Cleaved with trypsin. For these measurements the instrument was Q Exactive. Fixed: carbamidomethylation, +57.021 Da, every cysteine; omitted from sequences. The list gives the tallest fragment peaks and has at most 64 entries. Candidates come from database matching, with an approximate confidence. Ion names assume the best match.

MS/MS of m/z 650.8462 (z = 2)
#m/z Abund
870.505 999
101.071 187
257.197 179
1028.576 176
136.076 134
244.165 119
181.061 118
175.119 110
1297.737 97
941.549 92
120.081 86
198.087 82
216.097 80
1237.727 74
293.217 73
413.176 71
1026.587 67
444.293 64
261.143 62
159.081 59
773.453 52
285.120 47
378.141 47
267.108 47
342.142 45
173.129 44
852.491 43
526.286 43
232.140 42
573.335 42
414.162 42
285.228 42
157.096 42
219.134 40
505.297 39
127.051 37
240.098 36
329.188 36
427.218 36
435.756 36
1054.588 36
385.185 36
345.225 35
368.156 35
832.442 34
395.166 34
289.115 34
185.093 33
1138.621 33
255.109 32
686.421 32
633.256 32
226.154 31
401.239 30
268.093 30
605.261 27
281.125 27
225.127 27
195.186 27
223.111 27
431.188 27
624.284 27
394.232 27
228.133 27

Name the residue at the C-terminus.
Arginine, written R.

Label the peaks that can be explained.
175.119 (y1) | 232.140 (y2) | 345.225 (y3) | 444.293 (y4) | 573.335 (y5) | 686.421 (y6) | 773.453 (y7) | 870.505 (y8) | 435.756 (y8²⁺) | 941.549 (y9) | 1028.576 (y10) | 431.188 (b5) | 852.491 (y8-H2O) | 1138.621 (y11-H2O) | 127.051 (b2-H2O) | 255.109 (b3-H2O) | 342.142 (b4-H2O) | 413.176 (b5-H2O) | 414.162 (b5-NH3) | 157.096 (internal PS-CO) | 185.093 (internal PS) | 198.087 (internal SQ-H2O) | 216.097 (internal SQ) | 427.218 (internal PSLE) | 526.286 (internal PSLEV) | 101.071 (imm Q)

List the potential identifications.
GSQSAPSLEVIGR - almost certain

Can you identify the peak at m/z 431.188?
The ion b5 gives the peak at m/z 431.188; it corresponds to the first 5 residues (GSQSA), charge 1+.

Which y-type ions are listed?
y1, y2, y3, y4, y5, y6, y7, y8, y9 and y10.

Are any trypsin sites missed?
No, none.